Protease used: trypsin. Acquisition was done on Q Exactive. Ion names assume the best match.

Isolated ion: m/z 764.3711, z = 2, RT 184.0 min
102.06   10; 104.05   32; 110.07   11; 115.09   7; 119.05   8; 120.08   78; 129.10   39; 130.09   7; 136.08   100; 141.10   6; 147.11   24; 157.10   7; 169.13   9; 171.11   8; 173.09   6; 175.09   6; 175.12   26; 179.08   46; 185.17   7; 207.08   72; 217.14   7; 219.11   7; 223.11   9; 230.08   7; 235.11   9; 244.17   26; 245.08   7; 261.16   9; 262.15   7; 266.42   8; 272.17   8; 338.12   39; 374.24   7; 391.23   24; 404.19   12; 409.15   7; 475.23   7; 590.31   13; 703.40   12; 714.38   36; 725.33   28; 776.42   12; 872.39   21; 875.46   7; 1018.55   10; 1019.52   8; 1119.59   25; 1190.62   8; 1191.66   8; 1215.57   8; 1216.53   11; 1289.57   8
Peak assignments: 102.06 E immonium, 104.05 M immonium, 129.10 y(1)-18, 130.09 y(1)-17, 136.08 Y immonium, 147.11 y(1), 173.09 int(AT), 179.08 a(1), 207.08 b(1), 261.16 y(2), 338.12 b(2), 374.24 y(3), 409.15 b(3), 590.31 y(5), 703.40 y(6), 1018.55 y(9), 1119.59 y(10), 1190.62 y(11)
First choice: [Carbamyl]-YMATSDLLSELNK, 0.90
Modifications: carbamylation on the N-terminus
Precursor mass error: -0.7 ppm
Share of listed intensity explained: 51%
Bond coverage: 9 of 12
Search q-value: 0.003
Observed mass: 1526.728 Da
Order not fixed by the main ion series: S5-L7, S9-E10